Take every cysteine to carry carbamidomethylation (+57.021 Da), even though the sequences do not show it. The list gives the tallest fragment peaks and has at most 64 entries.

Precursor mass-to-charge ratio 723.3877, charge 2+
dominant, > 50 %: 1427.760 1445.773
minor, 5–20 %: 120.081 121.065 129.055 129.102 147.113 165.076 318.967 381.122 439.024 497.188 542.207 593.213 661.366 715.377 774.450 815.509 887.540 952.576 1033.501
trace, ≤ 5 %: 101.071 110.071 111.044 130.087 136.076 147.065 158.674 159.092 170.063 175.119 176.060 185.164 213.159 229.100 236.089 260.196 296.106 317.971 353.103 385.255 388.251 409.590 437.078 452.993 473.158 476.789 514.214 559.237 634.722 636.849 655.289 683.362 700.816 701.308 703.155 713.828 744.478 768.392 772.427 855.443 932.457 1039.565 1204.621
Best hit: CYGLHAFIVPIR
Estimated probability: 0.90
Close rivals: none
Mods: only the fixed ones; Formula: C68H104N18O15S; Intensity explained: 32%; Bond coverage: 6 of 11; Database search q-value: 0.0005; Protein: Peroxisomal acyl-coenzyme A oxidase 1 (ACOX1, Q15067); Residues: 199-210; Taxon: Homo sapiens
Fragment assignments: immonium H = 110.071; immonium F = 120.081; immonium Y = 136.076; y1 = 175.119; a2 = 296.106; b3 = 381.122; y3 = 385.255; y8++ = 476.789; y6 = 744.478; y7 = 815.509; y8 = 952.576; precursor = 1445.773

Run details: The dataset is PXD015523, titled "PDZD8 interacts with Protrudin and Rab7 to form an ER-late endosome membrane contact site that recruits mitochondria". Taxonomy: Homo sapiens. Experimental condition: strain: HCT116; material: cells; treatment: DSP crosslinking; extract: immunoprecipitation, on-bead tryptic digest. Protease for the digest: trypsin. Measurements were performed with Q Exactive Plus as the instrument. Where isotope peaks gave a fragment's charge, it was converted to its singly charged m/z.